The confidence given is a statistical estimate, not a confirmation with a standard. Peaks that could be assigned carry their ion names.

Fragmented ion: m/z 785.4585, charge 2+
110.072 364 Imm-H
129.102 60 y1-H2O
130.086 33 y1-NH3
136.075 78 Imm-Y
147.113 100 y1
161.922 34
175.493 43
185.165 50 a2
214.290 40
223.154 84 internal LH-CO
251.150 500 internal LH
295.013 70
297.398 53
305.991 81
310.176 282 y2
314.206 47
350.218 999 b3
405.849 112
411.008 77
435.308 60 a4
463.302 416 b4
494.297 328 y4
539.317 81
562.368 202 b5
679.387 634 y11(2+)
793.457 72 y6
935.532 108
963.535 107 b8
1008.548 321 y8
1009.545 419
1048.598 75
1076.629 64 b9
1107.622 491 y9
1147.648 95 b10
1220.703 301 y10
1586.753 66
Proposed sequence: VLHLVSQWIALYK
Match probability: 0.99
Other candidates: none
Theoretical neutral mass: 1568.9079 Da
Precursor error: -3.5 ppm
Bond coverage: 10 of 12
Protein match: Rap guanine nucleotide exchange factor 5 (RAPGEF5, Q92565)
Location: 147-159
Neutral mass: 1568.902 Da

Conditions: Species sampled: Homo sapiens. Proteins were digested with trypsin. Tandem mass spectra were obtained by HCD.